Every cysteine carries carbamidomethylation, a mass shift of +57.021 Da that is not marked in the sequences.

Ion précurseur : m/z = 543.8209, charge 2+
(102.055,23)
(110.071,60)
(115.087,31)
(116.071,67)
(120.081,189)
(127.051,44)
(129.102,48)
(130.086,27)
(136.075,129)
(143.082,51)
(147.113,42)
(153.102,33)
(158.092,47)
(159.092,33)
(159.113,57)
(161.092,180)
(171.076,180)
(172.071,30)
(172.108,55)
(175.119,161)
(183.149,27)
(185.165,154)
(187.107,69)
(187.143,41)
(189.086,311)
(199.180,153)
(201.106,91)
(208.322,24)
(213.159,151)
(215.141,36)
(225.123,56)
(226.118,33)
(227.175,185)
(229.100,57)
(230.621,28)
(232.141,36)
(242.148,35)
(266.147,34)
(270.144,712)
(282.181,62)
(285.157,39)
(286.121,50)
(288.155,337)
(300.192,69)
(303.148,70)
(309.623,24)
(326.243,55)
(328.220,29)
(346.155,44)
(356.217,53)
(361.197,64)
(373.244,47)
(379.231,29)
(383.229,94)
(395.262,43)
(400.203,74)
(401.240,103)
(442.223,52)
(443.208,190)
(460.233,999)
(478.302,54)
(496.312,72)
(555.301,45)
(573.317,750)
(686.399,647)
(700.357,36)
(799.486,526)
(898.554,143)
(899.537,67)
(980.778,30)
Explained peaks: 175.119 [y(1) +R]; 232.141 [y(2) +G]; 460.233 [y(4) +PM]; 573.317 [y(5) +L]; 686.399 [y(6) +L]; 799.486 [y(7) +L]; 898.554 [y(8) +V]; 189.086 [b(2) +TS]; 288.155 [b(3) +V]; 401.240 [b(4) +L]; 158.092 [y(1)-NH3]; 346.155 [y(3)-NH3]; 442.223 [y(4)-H2O]; 443.208 [y(4)-NH3]; 171.076 [b(2)-H2O]; 270.144 [b(3)-H2O]; 383.229 [b(4)-H2O]; 496.312 [b(5)-H2O]; 161.092 [a(2)]; 373.244 [a(4)]; 159.113 [int(SV-CO)]; 185.165 [int(VL-CO)]; 187.107 [int(SV)]; 199.180 [int(LL-CO)]; 201.106 [int(PM-CO)]; 213.159 [int(VL)]; 227.175 [int(LL)]; 229.100 [int(PM)]; 282.181 [int(SVL-H2O)]; 286.121 [int(PMG)]; 300.192 [int(SVL)]; 326.243 [int(VLL)]
Leading candidate: TSVLLLPMGR - near certain, 99%
Modifications: none
Error: +0.5 ppm
Share of listed intensity explained: 79%
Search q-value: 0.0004
Protein match: Metallodipeptidase (DASC09_003940, A0AAV5QEC6)
Residues the ladder does not order: T1-S2, P7-M8

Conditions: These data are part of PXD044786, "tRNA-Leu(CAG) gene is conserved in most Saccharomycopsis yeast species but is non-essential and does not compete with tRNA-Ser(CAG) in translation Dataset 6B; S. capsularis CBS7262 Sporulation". The sample was taken from Saccharomycopsis capsularis. Digestion protease: trypsin. The measurements used Q Exactive as the mass spectrometer and HCD for fragmentation.